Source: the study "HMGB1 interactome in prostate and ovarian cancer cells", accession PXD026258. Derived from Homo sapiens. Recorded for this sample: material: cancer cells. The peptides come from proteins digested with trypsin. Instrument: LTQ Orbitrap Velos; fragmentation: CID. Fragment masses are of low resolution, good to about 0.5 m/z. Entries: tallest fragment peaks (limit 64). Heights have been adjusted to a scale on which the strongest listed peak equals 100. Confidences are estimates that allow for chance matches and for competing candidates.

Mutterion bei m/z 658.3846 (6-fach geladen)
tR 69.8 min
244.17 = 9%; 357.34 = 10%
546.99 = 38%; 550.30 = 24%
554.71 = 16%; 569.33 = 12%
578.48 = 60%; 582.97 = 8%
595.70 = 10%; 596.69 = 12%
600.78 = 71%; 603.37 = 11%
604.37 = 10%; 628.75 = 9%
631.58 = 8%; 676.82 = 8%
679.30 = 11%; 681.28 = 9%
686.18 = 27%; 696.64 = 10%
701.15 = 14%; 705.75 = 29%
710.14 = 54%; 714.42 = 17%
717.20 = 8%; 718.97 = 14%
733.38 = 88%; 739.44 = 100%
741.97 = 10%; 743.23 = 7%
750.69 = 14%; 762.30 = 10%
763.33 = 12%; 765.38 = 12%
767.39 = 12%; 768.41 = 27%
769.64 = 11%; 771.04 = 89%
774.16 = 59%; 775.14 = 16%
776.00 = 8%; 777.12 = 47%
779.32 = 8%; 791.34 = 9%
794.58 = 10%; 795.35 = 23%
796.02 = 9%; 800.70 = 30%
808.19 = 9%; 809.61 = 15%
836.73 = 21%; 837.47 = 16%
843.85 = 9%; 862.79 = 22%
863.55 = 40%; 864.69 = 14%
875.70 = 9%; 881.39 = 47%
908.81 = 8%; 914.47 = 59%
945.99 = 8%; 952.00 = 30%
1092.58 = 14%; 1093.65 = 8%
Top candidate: HLQLAIRNDEELNKLLGGVTIAQGGVLPNIQAVLLPK
How sure: secure
Mods: none; Formula: C177H302N50O51; Calculated monoisotopic mass: 3944.2575 Da; Error: +1.6 ppm; Intensity explained: 42%; Bonds covered: 10 of 36; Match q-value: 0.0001; Order not fixed by the main ion series: H1-L12, N13-T20, A22-Q23, G24-V26, P28-I30, Q31-A32, V33-L34, P36-K37
Assigned peaks: 244.17 y2 | 357.34 y3 | 546.99 y10++ | 569.33 y5 | 603.37 y11++ | 710.14 y14++ | 717.20 b12++ | 739.44 b20+++ | 768.41 y7 | 774.16 b13++ or y15++ | 777.12 b21+++ | 809.61 y16++ | 863.55 y8-H2O | 864.69 y8-H2O M+1 | 881.39 y8 or b25+++ | 914.47 b26+++ | 952.00 b27+++ | 1092.58 y10 | 1093.65 y10 M+1